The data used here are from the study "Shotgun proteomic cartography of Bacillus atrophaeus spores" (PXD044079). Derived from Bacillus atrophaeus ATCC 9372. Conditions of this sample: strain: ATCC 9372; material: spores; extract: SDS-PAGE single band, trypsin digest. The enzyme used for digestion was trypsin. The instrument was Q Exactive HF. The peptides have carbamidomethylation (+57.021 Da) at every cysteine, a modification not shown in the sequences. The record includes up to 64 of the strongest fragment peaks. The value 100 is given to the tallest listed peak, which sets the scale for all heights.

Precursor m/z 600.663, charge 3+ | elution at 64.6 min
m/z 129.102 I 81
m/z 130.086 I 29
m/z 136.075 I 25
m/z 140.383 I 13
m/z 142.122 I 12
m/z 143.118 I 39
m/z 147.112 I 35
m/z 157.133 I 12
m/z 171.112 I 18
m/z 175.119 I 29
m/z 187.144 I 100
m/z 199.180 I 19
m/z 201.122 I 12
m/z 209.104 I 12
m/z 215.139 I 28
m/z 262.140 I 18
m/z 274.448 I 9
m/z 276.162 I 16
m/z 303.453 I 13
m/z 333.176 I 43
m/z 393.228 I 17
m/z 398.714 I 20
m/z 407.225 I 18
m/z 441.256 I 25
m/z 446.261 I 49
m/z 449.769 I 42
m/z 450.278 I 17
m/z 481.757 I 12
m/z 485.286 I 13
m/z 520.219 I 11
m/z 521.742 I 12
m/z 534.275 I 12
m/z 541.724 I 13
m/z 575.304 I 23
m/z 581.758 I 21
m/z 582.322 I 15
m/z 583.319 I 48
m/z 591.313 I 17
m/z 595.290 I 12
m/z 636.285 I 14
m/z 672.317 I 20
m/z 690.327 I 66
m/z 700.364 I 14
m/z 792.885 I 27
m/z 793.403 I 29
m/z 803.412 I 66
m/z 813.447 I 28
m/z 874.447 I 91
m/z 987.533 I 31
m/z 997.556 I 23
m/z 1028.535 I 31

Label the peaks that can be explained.
147.11 is y1, 333.18 is y3, 446.26 is y4, 575.30 is y5, 690.33 is y6, 803.41 is y7, 874.45 is y8, 987.53 is y9, 700.36 is b6, 813.45 is b7, 407.23 is b7++, 997.56 is b9, 129.10 is y1-H2O, 130.09 is y1-NH3, 672.32 is y6-H2O, 398.71 is b7-NH3++

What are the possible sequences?
KANKEELLAIDEIGEK (confidence 0.99)

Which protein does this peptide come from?
DNA ligase (ligA, A0ABN3Z7M8), residues 535 to 550.